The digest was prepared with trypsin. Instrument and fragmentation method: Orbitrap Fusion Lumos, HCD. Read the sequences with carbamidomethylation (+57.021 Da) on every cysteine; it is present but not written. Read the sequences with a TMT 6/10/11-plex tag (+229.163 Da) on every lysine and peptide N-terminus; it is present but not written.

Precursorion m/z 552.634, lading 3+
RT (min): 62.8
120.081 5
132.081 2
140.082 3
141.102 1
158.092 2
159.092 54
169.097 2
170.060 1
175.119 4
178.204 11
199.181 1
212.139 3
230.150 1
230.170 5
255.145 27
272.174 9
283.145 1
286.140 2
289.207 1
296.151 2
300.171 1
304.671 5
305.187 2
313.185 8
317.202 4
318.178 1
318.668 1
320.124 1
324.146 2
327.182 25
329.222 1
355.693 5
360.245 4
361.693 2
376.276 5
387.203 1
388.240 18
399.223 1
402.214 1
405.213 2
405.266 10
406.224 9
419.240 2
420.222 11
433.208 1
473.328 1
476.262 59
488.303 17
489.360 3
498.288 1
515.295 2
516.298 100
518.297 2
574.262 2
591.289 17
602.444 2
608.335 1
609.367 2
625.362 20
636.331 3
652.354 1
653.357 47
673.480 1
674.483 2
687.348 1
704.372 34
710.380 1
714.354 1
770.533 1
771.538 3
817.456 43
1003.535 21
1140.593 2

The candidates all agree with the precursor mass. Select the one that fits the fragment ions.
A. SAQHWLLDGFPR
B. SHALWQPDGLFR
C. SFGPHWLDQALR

SAQHWLLDGFPR, choice A.

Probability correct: 99%
Annotated peaks:
120.081  imm F
158.092  y1-NH3+
159.092  imm W
175.119  y1+
230.170  intact tag
255.145  y2-NH3+
272.174  y2+
286.140  int. LDG
289.207  a1+
296.151  y5++
300.171  int. WL
317.202  b1+
318.178  b4-H2O++
318.668  b4-NH3++
320.124  int. DGF
324.146  int. HW
327.182  b4++
360.245  a2+
388.240  b2+
399.223  int. LLDG
402.214  y3-NH3+
419.240  y3+
420.222  b5++
433.208  int. LDGF
476.262  y4+
488.303  a3+
498.288  b3-H2O+
516.298  b3+
574.262  y5-NH3+
591.289  y5+
625.362  a4+
636.331  b4-NH3+
653.357  b4+
687.348  y6-NH3+
704.372  y6+
817.456  y7+
1003.535  y8+
1140.593  y9+